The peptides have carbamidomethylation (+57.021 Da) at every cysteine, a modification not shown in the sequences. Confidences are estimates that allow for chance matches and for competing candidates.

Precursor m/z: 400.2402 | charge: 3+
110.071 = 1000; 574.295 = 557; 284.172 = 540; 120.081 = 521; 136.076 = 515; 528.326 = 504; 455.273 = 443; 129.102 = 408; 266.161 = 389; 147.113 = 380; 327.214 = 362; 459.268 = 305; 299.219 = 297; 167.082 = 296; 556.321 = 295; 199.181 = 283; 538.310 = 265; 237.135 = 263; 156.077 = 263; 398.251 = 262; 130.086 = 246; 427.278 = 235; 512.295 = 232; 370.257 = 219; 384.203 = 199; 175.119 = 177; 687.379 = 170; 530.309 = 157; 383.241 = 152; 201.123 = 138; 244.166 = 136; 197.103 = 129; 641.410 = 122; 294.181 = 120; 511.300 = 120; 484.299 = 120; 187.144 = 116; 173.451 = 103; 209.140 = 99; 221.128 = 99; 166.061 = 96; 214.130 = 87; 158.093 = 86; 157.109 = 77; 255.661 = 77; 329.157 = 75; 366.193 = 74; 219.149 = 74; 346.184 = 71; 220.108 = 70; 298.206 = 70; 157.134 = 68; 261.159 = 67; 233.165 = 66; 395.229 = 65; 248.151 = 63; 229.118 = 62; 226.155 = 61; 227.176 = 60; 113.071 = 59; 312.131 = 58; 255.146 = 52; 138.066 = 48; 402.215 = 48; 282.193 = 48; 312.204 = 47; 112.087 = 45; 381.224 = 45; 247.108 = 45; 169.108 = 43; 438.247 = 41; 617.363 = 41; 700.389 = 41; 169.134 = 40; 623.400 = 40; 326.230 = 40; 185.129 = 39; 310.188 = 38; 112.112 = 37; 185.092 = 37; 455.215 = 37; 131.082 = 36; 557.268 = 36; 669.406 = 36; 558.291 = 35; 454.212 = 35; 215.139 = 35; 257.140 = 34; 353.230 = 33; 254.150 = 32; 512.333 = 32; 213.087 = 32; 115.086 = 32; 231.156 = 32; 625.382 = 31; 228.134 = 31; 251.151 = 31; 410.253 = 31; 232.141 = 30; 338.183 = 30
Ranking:
1. RGIAGTIFVHK 0.99
Modifications: none | Formula: C55H91N17O13 | Theoretical neutral mass: 1197.6982 Da | Explained intensity: 54% | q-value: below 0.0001 | Source protein: phosphoenolpyruvate--glycerone phosphotransferase (dhaK, D5RCT7) | Organism: Fusobacterium nucleatum | Observed mass: 1197.699 Da
Assigned peaks:
110.071: Imm-H
284.172: y_2
120.081: Imm-F
528.326: a_6
455.273: b_5
129.102: y_1-H2O
266.161: y_2-H2O
147.113: y_1
327.214: b_3
299.219: a_3
556.321: b_6
538.310: b_6-H2O
398.251: b_4
130.086: y_1-NH3
427.278: a_5
512.295: y_4-H2O
370.257: a_4
384.203: internal-FVH
530.309: y_4
383.241: y_3
197.103: b_2-NH3
641.410: a_7
214.130: b_2
112.087: Imm-R-NH3
381.224: b_4-NH3
438.247: b_5-NH3
310.188: b_3-NH3
669.406: b_7

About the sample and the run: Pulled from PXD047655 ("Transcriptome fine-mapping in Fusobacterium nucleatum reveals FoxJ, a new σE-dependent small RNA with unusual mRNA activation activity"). Sample from Fusobacterium nucleatum subsp. nucleatum ATCC 23726. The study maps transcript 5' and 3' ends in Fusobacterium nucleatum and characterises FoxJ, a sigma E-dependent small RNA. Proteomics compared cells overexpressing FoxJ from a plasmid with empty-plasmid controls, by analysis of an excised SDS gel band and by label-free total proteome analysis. Conditions of this sample: strain: ATCC 23726; material: cells; genome: NZ_CP028109.1. The peptides come from proteins digested with trypsin. Measured on Orbitrap Fusion (HCD).